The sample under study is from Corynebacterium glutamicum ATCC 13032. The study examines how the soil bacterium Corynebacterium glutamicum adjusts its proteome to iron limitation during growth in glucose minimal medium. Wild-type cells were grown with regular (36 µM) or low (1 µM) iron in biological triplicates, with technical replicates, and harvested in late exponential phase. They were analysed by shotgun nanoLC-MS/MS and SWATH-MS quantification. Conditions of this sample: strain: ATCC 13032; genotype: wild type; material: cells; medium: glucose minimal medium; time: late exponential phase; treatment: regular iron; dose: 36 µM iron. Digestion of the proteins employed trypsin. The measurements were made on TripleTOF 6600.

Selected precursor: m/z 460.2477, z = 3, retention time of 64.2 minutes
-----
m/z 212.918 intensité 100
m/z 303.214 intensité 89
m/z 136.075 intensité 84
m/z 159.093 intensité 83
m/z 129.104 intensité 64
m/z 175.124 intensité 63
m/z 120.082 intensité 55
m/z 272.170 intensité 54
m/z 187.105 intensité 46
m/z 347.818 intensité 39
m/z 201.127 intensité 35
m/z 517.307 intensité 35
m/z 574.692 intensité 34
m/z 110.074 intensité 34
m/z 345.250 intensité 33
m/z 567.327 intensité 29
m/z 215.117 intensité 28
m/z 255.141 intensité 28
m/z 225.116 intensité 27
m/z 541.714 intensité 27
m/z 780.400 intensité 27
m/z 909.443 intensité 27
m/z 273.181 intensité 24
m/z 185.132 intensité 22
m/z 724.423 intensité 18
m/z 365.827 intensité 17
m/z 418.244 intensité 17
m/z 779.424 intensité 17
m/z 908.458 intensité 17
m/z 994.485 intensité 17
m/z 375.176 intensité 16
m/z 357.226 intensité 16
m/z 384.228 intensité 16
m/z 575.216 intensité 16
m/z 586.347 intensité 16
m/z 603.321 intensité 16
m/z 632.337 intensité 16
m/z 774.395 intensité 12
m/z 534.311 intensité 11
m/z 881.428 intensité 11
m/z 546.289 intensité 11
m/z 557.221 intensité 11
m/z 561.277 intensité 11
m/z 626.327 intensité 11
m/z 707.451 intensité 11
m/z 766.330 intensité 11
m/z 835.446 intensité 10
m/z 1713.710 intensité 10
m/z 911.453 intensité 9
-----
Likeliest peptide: TVALLDYGSGNLR [90%]
Formula: C60H99N17O20 | Precursor error: -2.9 ppm | Bond coverage: 5 of 12 | Protein: Imidazole glycerol phosphate synthase subunit HisH (hisH, O69043) | Protein's organism: Corynebacterium glutamicum | Observed mass: 1377.721 Da
Peak identities: immonium Y at 136.075, b2 at 201.127, y9 at 994.485, y7-NH3 2+ at 375.176, y6 at 603.321, y8 at 881.428, y5 at 546.289